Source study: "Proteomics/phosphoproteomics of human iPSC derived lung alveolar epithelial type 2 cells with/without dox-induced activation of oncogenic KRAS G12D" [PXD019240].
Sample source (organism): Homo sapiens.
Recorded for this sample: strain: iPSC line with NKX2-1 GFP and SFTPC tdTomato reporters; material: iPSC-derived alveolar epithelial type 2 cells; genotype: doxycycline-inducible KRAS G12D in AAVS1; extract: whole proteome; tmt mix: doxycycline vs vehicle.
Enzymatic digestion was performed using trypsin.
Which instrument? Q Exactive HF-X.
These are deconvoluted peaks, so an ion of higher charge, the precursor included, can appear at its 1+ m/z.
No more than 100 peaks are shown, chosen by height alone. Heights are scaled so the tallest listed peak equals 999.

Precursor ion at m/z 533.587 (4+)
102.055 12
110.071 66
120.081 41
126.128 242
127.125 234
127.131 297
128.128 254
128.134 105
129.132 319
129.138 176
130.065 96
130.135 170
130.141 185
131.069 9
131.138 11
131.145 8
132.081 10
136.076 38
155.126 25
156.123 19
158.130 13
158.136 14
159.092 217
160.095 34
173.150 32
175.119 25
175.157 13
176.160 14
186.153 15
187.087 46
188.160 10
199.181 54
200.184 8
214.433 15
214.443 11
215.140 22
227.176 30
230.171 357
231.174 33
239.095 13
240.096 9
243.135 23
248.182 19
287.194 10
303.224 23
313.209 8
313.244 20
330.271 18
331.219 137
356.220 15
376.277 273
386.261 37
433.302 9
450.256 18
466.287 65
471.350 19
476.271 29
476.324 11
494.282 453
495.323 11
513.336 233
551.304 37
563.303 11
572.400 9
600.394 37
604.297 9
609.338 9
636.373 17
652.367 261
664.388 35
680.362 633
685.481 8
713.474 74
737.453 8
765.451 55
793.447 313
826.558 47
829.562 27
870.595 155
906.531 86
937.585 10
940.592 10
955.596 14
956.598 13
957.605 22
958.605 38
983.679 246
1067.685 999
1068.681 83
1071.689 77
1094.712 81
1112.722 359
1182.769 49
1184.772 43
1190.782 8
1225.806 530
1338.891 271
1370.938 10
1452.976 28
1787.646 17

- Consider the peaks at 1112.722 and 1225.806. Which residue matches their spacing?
  Spacing 113.084 -> leucine or isoleucine (L/I), residue mass 113.084.

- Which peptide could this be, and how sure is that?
  [+229.1629]-TYWIIIELK[+229.1629]HK[+229.1629] (confident, 99%)

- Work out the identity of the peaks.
  m/z 680.362: b3
m/z 1225.806: y6
m/z 494.282: b2
m/z 1112.722: y5
m/z 230.171: cleaved tag
m/z 129.132: reporter ion
m/z 793.447: b4
m/z 127.131: reporter ion
m/z 376.277: y1
m/z 1338.891: y7
m/z 652.367: a3
m/z 128.128: reporter ion
m/z 983.679: y4
m/z 126.128: reporter ion
m/z 127.125: reporter ion
m/z 513.336: y2
m/z 159.092: imm W
m/z 130.141: reporter ion
m/z 129.138: reporter ion
m/z 130.135: reporter ion
m/z 870.595: y3
m/z 331.219: b1
m/z 128.134: reporter ion
m/z 906.531: b5
m/z 1094.712: y5-H2O
m/z 713.474: internal-IELK[+229.1629]
m/z 110.071: imm H
m/z 466.287: a2
m/z 765.451: a4
m/z 199.181: internal-II-CO
m/z 136.076: imm Y
m/z 600.394: internal-ELK[+229.1629]
m/z 160.095: imm W M+1
m/z 231.174: cleaved tag M+1
m/z 227.176: internal-II
m/z 476.271: b2-H2O
m/z 243.135: internal-IE
m/z 303.224: a1
m/z 215.140: internal-IE-CO
m/z 471.350: internal-LK[+229.1629]
m/z 356.220: internal-IIE
m/z 102.055: imm E
m/z 495.323: y2-H2O
m/z 131.138: reporter ion
m/z 200.184: internal-II-CO M+1
m/z 737.453: internal-ELK[+229.1629]H
m/z 131.145: reporter ion